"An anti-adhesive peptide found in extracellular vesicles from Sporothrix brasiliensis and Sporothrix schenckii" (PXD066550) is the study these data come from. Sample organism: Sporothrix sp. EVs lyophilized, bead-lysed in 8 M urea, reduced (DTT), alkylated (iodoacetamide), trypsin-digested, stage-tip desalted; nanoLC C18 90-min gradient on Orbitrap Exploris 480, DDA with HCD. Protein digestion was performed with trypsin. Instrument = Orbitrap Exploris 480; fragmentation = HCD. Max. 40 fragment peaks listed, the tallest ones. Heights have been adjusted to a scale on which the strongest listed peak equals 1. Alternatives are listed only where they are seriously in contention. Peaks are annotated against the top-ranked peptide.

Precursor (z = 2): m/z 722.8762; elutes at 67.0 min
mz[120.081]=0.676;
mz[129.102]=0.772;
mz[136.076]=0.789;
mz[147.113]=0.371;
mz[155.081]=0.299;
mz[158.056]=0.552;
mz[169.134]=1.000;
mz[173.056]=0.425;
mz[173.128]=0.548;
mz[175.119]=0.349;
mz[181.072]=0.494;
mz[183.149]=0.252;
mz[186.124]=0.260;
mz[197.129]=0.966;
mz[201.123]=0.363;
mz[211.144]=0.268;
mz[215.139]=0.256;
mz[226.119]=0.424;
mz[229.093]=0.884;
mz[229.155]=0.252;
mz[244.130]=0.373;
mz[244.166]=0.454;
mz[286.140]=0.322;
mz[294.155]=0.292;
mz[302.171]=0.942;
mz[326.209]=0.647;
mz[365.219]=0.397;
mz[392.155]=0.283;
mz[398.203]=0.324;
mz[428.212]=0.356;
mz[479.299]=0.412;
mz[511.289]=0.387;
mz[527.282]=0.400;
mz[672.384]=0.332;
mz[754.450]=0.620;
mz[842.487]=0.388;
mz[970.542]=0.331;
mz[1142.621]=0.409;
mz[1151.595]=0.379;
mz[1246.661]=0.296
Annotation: 229.09 (b2) | 136.08 (Y immonium) | 129.10 (y1-H2O) | 754.45 (y7) | 158.06 (b1) | 244.17 (y2) | 511.29 (int PATQI) | 147.11 (y1) | 398.20 (int PATQ) | 392.16 (b3)
Top candidate: (carb)-NAYGELPATQIPK
Match probability: 0.90
Chemical formula: C64H101N17O21
Mass error: +1.4 ppm
Protein: Membrane protein ptm1 (PTM1, A0ABP0BZV5)
Residues whose order the peaks leave open: G4-L6, P7-I11